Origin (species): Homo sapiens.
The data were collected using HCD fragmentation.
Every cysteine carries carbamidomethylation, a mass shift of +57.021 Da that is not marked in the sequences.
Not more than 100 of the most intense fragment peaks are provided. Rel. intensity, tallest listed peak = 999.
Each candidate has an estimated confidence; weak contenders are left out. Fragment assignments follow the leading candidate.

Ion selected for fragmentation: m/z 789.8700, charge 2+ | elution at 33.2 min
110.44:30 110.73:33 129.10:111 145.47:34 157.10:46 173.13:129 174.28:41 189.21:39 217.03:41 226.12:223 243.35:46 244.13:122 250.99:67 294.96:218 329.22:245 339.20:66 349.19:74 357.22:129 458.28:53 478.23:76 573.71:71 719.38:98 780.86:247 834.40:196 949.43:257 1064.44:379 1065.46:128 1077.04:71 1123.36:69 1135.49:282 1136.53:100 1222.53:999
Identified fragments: y11 (1222.53), y9 (1064.44), y10 (1135.49), y8 (949.43), parent-H2O++ (780.86), y7 (834.40), y6 (719.38), y4 (478.23), y3 (349.19)
Proposed peptide: RSISADDDLQESSR
Match confidence: fairly high
Mods: none
Molecular formula: C61H103N21O28
Explained intensity: 55%
Bond coverage: 8 of 13
Observed mass: 1577.725 Da